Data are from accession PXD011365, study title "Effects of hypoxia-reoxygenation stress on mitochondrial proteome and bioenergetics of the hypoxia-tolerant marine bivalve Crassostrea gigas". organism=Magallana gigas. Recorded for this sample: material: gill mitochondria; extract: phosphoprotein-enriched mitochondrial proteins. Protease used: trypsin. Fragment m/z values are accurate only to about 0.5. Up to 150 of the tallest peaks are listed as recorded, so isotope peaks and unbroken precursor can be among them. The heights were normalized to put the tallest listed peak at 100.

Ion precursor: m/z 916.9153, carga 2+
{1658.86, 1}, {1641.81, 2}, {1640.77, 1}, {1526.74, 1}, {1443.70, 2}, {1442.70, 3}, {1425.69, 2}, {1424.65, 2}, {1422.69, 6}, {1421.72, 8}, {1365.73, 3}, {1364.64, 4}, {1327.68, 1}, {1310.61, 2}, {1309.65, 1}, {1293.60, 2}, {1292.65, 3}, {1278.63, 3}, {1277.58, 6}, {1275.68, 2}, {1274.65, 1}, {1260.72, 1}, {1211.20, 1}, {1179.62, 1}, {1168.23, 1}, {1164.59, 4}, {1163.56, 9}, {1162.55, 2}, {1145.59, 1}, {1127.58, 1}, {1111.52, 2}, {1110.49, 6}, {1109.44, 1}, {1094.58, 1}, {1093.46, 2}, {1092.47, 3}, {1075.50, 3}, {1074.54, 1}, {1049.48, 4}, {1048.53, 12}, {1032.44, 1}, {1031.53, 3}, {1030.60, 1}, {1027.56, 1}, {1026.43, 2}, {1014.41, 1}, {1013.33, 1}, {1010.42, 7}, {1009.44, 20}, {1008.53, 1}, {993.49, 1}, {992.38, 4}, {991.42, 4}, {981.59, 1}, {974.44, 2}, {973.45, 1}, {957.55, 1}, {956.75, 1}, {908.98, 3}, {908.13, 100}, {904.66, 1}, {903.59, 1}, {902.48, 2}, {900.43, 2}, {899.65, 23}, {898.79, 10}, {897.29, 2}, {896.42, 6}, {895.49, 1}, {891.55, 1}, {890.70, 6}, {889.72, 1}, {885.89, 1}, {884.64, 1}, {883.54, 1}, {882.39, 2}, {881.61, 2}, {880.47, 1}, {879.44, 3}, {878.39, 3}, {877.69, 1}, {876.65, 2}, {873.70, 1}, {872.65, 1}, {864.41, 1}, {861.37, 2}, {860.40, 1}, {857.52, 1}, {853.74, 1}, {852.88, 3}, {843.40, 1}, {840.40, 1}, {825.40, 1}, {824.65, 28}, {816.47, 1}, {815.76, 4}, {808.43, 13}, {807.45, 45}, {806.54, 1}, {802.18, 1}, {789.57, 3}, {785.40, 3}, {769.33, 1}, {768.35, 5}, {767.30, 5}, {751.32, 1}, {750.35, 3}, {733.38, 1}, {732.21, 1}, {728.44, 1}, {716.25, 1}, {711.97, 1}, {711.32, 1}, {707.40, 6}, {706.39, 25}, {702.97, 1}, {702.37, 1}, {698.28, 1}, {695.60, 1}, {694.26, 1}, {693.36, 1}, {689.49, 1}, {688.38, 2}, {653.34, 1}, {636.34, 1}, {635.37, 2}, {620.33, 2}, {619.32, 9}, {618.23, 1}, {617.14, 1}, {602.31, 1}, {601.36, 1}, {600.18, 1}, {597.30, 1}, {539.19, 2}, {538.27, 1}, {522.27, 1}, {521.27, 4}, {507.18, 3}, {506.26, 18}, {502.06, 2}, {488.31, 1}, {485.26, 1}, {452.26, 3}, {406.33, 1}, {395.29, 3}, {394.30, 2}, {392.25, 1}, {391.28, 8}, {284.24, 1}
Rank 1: QGPEGSNDQITSLDTDR (confidence 0.99)
Formula: C72H117N23O33
Mass error: -1.3 ppm
Explained intensity: 67%
Observed mass: 1831.816 Da
Order taken from the database: P3-E4, Q9-I10, T15-R17
Matched peaks: {"391.28": "y3+", "506.26": "y4+", "619.32": "y5+", "706.39": "y6+", "807.45": "y7+", "1048.53": "y9+", "1163.56": "y10+", "1277.58": "y11+", "1364.64": "y12+", "1421.72": "y13+", "824.65": "y15++", "852.88": "y16++", "785.40": "b8+", "1026.43": "b10+", "1442.70": "b14+", "688.38": "y6-H2O+", "1031.53": "y9-NH3+", "395.29": "b4-NH3+", "452.26": "b5-NH3+", "767.30": "b8-H2O+", "896.42": "b9-NH3+", "1009.44": "b10-NH3+", "1110.49": "b11-NH3+", "1425.69": "b14-NH3+", "908.13": "prec-H2O++", "392.25": "y3+ isotope", "507.18": "y4+ isotope", "620.33": "y5+ isotope", "689.49": "y6-H2O+ isotope", "707.40": "y6+ isotope", "808.43": "y7+ isotope", "897.29": "b9-NH3+ isotope", "1010.42": "b10-NH3+ isotope", "1027.56": "b10+ isotope", "1032.44": "y9-NH3+ isotope", "1049.48": "y9+ isotope", "1111.52": "b11-NH3+ isotope", "1164.59": "y10+ isotope", "1278.63": "y11+ isotope", "1365.73": "y12+ isotope", "1422.69": "y13+ isotope", "1443.70": "b14+ isotope"}